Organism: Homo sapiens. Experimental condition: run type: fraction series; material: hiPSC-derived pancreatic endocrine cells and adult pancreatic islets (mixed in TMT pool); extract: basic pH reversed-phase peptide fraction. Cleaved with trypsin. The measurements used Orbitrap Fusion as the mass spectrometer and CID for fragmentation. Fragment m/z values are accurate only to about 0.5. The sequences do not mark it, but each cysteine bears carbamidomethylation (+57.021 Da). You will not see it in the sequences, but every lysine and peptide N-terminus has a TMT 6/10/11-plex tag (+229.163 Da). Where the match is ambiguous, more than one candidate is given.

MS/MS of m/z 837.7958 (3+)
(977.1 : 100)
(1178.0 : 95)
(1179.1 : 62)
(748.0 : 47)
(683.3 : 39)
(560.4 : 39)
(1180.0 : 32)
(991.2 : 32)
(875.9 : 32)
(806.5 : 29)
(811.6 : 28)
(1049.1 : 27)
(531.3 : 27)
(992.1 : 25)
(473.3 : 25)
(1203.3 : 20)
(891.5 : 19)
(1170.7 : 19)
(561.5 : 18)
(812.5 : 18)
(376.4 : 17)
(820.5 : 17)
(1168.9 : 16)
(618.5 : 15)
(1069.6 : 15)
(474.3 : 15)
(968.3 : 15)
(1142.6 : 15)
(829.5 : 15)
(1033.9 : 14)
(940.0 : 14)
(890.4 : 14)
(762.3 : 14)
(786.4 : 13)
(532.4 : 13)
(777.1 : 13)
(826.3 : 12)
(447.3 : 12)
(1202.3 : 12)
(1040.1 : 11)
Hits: {"WDLSKFEEQGASDLAK": "very high, 99%"}
Matched intensity: 29%
Bond coverage: 9 of 15
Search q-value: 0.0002
Protein match: Elongation factor-like GTPase 1 (EFL1, Q7Z2Z2)
Location: 897-912
Protein's organism: Homo sapiens
Assigned peaks: 376.4 -> y1 | 447.3 -> y2 | 531.3 -> b2 | 560.4 -> y3 | 561.5 -> y3 M+1 | 618.5 -> b6^2+ | 683.3 -> b7^2+ | 762.3 -> y5 | 811.6 -> b9^2+ | 875.9 -> b11^2+ | 891.5 -> y12^2+ | 991.2 -> y14^2+